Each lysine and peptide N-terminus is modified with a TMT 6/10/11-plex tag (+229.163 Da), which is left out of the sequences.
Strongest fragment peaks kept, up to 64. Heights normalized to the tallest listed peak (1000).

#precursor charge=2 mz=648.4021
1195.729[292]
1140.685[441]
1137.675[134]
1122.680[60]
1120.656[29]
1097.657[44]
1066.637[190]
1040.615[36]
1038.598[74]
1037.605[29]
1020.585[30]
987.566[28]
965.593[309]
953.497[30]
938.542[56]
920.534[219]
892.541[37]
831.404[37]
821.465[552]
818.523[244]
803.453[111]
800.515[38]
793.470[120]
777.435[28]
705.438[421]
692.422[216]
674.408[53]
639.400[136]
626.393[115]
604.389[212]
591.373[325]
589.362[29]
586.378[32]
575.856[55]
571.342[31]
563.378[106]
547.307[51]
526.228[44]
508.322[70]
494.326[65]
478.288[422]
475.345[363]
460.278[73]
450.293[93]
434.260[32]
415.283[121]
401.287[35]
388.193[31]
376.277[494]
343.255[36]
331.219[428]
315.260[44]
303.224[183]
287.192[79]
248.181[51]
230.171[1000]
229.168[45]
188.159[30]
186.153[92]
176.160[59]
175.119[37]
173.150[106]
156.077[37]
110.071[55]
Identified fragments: tag ion 230.171, a(1) 303.224, b(1) 331.219, y(1) 376.277, a(2) 450.293, b(2)-H2O 460.278, y(2) 475.345, b(2) 478.288, a(3) 563.378, y(3)-H2O 586.378, b(3) 591.373, y(3) 604.389, parent-H2O 2+ 639.400, b(4)-H2O 674.408, b(4) 692.422, y(4) 705.438, a(5) 793.470, y(5)-H2O 800.515, b(5)-H2O 803.453, y(5) 818.523, b(5) 821.465, a(6) 892.541, b(6) 920.534, y(6) 965.593
Top hit: TFLTEVK
Chance of being right: 0.99
Modified residues: only the fixed ones
Calculated mass: 1294.7902 Da
Cleavages seen: 6 of 6
Taxon: Canis lupus
Observed mass: 1294.790 Da
Stretches of unproven order: none

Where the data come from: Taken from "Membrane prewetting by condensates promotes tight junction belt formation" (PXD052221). The sample analysed here came from Canis lupus familiaris. Experimental condition: strain: MDCK-II. The digestion used trypsin. The mass spectrometer used for acquisition was Orbitrap Fusion Lumos.